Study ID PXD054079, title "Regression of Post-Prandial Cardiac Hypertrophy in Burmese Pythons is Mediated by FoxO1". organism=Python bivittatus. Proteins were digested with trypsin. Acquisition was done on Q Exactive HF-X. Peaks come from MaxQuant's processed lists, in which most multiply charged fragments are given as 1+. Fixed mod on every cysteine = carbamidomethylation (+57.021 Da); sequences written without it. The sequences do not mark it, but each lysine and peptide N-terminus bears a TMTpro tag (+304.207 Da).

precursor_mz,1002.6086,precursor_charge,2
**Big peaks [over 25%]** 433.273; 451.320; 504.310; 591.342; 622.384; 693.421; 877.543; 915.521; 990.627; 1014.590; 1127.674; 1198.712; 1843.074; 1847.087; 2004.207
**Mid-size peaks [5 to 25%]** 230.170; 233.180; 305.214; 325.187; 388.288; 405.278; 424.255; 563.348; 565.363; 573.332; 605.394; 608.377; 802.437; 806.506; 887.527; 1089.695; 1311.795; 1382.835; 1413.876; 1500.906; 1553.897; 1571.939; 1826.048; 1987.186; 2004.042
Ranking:
1) QASPNIVIALAGNK: 0.99
PTMs: only the fixed ones; Chemical formula: C77[13C]14H156N20[15N]4O25; Calculated monoisotopic mass: 2003.2025 Da; Error: +0.1 ppm; Matched intensity: 83%; Backbone bonds with an ion: 12 of 13; Neutral mass: 2003.203 Da
Interpreted peaks: 305.214 [whole tag] | 325.187 [internal PNI] | 405.278 [a1] | 424.255 [internal PNIV] | 433.273 [b1] | 451.320 [y1] | 504.310 [b2] | 563.348 [a3] | 565.363 [y2] | 573.332 [b3-H2O] | 591.342 [b3] | 608.377 [internal PNIVIA] | 622.384 [y3] | 693.421 [y4] | 802.437 [b5] | 806.506 [y5] | 877.543 [y6] | 887.527 [a6] | 915.521 [b6] | 990.627 [y7] | 1014.590 [b7] | 1089.695 [y8] | 1127.674 [b8] | 1198.712 [b9] | 1311.795 [b10] | 1382.835 [b11] | 1413.876 [y11] | 1500.906 [y12] | 1553.897 [b13] | 1571.939 [y13] | 2004.207 [p]